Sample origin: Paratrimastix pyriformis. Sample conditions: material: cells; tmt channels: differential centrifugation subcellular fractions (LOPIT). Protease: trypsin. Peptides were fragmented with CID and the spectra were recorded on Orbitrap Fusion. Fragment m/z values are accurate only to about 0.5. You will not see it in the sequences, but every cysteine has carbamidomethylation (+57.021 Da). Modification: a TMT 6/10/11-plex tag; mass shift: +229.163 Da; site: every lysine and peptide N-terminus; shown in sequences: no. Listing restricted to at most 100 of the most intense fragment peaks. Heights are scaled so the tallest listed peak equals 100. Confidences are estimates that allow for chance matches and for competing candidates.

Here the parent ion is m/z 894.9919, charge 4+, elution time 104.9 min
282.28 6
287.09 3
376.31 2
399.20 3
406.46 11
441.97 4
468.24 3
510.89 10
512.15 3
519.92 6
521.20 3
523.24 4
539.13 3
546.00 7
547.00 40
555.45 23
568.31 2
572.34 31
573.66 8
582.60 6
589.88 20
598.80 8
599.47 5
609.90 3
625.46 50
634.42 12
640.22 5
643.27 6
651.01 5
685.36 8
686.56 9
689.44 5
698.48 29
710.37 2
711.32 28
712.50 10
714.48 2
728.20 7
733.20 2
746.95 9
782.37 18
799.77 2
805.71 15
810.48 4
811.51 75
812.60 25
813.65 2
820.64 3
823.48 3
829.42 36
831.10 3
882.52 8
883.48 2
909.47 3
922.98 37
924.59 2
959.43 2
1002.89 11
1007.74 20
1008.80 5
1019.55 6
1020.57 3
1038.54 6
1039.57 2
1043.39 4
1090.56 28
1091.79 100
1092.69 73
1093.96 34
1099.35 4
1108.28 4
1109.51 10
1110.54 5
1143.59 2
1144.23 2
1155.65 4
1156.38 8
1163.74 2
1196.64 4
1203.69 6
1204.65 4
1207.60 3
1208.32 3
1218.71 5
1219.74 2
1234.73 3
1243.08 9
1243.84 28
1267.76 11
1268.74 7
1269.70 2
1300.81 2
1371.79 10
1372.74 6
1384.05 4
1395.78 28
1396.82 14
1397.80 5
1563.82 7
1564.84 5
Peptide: GPQQAPTEASAQPAPEQPTVAGAAPIAPAAPVK
P(correct): 99%
Chemical formula: C153[13C]8H260N40[15N]2O49 | Theoretical neutral mass: 3575.9353 Da | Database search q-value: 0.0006 | Protein match: U3 small nucleolar RNA-associated protein 5 (PAPYR_4432, A0ABQ8UPP3) | Organism: Paratrimastix pyriformis | Observed mass: 3575.938 Da
Identified fragments:
  287.09 b1
  376.31 y1
  406.46 y6^2
  512.15 b3
  547.00 y9^2
  555.45 y3-17 or b9^2
  572.34 y3
  598.80 b10^2
  625.46 y4-18
  634.42 b11^2
  640.22 b4
  698.48 b12^2
  711.32 b5
  712.50 b5 13C
  714.48 y5
  746.95 b13^2
  782.37 b14^2 or y15^2
  811.51 y6
  812.60 y6 13C
  882.52 y7
  883.48 y7 13C
  909.47 b7
  1007.74 y19^2
  1038.54 b8
  1039.57 b8 13C
  1091.79 y21^2
  1108.28 b20^2
  1109.51 b9
  1110.54 b9 13C
  1155.65 y22^2
  1163.74 y10
  1196.64 b10
  1207.60 b23^2
  1243.08 b24^2
  1267.76 b11
  1268.74 b11 13C
  1395.78 b12
  1396.82 b12 13C
  1563.82 b14
  1564.84 b14 13C